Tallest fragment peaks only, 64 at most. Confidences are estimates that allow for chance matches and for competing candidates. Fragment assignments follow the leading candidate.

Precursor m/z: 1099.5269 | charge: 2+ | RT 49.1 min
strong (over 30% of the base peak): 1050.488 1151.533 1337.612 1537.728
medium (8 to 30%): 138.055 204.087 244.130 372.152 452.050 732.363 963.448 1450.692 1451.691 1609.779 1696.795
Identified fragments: 732.363 [y8] | 963.448 [y11 +GSS] | 1050.488 [y12 +S] | 1151.533 [y13 +T] | 1337.612 [y14 +W] | 1450.692 [y15 +I] | 1537.728 [y16 +S] | 372.152 [b5-H2O] | 1451.691 [y15 isotope]
Possible peptides:
#1 GSSGTLSASIWTSGSSGPGSASTR (confidence 90%)
Mods: none; Molecular formula: C89H144N28O37; Theoretical neutral mass: 2197.0247 Da; Backbone bonds with an ion: 7 of 23; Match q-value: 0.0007; Observed mass: 2197.039 Da; Peptide ends: one end was not made by the enzyme

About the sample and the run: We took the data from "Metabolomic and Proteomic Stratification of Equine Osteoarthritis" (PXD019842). Sample species: Equus caballus. Conditions of this sample: material: synovial fluid; extract: ProteoMiner depleted. The sample was digested using trypsin. Tandem mass spectra were obtained on Q Exactive.